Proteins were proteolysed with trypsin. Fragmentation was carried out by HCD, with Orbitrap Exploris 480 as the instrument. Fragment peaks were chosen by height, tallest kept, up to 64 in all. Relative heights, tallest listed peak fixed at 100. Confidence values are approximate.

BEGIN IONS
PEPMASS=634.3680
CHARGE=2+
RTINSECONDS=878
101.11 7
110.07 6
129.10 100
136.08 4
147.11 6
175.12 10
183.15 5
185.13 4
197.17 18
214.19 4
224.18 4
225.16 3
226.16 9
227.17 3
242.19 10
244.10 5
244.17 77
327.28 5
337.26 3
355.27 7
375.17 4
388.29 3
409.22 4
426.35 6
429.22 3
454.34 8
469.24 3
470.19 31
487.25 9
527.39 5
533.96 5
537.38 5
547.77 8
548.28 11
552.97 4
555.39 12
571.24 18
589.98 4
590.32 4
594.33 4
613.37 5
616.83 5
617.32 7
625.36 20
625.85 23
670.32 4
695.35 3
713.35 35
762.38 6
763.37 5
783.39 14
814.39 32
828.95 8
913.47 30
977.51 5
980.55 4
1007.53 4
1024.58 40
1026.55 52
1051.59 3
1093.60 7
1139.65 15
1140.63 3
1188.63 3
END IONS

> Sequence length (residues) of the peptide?
12 residues long.

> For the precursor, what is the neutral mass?
Taking the proton mass 1.00728 off the m/z and then multiplying by 2 gives 1266.721 Da.

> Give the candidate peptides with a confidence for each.
KIIVTPEAGDPK [0.99]

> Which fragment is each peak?
a1 = 101.11, y1-18 = 129.10, y1 = 147.11, a2 = 214.19, b2-18 = 224.18, b2-17 = 225.16, y2-18 = 226.16, int. II = 227.17, b2 = 242.19, int. AGD = 244.10, y2 = 244.17, a3 = 327.28, b3-18 = 337.26, b3 = 355.27, a4 = 426.35, b4 = 454.34, y5-18 = 469.24, int. PEAGD = 470.19, y5 = 487.25, a5 = 527.39, b5-18 = 537.38, b5 = 555.39, parent-18(2+) = 625.36, parent-17(2+) = 625.85, y7-18 = 695.35, y7 = 713.35, y8 = 814.39, y9 = 913.47, b10 = 1024.58, y10 = 1026.55

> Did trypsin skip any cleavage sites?
Yes, 1: after K1.